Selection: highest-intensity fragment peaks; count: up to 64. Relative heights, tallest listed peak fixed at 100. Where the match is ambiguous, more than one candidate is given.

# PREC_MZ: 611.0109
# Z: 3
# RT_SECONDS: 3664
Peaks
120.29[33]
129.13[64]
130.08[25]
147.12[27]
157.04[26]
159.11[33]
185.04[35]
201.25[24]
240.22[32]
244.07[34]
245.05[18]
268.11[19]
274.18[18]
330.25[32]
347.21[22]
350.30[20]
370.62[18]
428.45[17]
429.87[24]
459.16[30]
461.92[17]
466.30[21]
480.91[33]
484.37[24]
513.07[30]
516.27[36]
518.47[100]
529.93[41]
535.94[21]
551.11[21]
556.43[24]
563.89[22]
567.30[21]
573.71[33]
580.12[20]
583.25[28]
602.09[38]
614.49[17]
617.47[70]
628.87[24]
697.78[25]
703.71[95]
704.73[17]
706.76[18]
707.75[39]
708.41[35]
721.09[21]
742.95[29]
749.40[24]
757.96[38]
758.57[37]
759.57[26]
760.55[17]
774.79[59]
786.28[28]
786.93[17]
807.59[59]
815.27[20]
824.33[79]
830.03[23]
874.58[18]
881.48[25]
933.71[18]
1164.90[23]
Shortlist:
1. LAEKPKGWFAGLADSIK	near certain, 99%
Theoretical neutral mass: 1830.0040 Da
Bond coverage: 6 of 16
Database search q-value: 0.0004
Protein match: Adenosylhomocysteinase (ahcY, A9VYP7)
Location: 173-189
Order taken from the database: E3-K6, G7-F9, G11-I16
Identified fragments:
120.29	imm(F)
147.12	y1
159.11	imm(W)
573.71	y16+++
583.25	y11++
703.71	y7
704.73	y7 isotope
706.76	b7-H2O
774.79	y8
824.33	y15++
1164.90	y11

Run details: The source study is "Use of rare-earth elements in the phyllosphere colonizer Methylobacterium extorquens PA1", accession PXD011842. Species of origin: Methylorubrum extorquens PA1. Sample conditions: strain: PA1; material: bacterial cells. Proteins were digested with trypsin. Fragment spectra were generated by HCD and measured on Orbitrap Fusion. Fragments were measured at unit resolution, so match them within 0.5 m/z.